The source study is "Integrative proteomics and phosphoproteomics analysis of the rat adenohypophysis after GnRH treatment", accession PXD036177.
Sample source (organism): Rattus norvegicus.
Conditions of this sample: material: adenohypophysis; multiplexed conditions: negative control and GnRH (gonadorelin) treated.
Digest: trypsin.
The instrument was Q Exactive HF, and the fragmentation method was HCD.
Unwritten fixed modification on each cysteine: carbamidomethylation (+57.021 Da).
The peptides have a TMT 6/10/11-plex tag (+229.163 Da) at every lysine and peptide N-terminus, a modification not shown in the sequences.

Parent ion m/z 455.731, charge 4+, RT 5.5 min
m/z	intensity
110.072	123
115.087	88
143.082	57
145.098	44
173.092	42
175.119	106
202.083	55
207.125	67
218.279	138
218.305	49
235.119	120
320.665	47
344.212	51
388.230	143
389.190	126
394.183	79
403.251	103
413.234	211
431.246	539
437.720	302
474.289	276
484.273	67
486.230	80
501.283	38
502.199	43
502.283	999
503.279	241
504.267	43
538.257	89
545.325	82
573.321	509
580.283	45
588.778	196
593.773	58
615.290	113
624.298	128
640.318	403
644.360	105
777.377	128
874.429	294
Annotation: y1 +R = 175.119, y3 +NV = 388.230, y5 +HD = 640.318, y5++ = 320.665, y6 +H = 777.377, y6++ = 389.190, y7 +P = 874.429, y7++ = 437.720, y9++ +SN = 538.257, y10++ +T = 588.778, y11++ +A = 624.298, b2 +GG = 344.212, b3 +S = 431.246, b4 +A = 502.283, b5 +A = 573.321, b6 +A = 644.360, y4-NH3 = 486.230, y11-H2O++ = 615.290, b3-H2O = 413.234, b4-H2O = 484.273, a3 = 403.251, a4 = 474.289, a5 = 545.325, int(AA-CO) = 115.087, int(AA) = 143.082, int(AT-CO) = 145.098, int(AT) = 173.092, int(SN) = 202.083, int(PH-CO) = 207.125, int(PH) = 235.119, Imm-H = 110.072
Leading candidate: GGSAAATSNPHHDNVR
Match confidence: near certain
Modified residues: only the fixed ones; Molecular formula: C71[13C]4H119N26[15N]O26; Matched intensity: 89%; Bonds covered: 11 of 15; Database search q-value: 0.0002; Measured neutral mass: 1818.895 Da; Residues whose order the peaks leave open: G1-G2, S8-N9, H12-D13, N14-V15